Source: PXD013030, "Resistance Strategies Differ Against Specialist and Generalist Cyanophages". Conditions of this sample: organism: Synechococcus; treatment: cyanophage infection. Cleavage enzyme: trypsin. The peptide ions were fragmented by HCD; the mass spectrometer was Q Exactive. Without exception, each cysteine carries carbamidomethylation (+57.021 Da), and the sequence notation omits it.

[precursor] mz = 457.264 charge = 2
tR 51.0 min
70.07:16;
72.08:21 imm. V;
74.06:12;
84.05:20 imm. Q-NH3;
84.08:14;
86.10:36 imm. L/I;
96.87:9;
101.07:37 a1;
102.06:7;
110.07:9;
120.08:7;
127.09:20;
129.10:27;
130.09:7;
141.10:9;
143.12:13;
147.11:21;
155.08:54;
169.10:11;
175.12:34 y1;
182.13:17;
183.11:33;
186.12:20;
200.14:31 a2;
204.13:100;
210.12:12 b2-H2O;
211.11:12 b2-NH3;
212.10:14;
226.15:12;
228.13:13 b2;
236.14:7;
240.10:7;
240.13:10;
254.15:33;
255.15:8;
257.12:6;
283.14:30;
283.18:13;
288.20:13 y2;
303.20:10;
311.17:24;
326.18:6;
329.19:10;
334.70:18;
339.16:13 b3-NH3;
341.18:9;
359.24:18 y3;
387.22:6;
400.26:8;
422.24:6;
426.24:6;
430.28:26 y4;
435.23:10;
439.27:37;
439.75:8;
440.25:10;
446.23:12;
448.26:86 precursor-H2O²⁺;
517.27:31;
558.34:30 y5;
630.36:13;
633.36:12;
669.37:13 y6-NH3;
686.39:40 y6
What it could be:
1) QVQQAAIR (firm, 99%)
PTMs: none
Molecular formula: C38H68N14O12
Matched intensity: 37%
Bonds covered: 6 of 7
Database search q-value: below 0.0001
Measured neutral mass: 912.513 Da
Stretches of unproven order: Q1-V2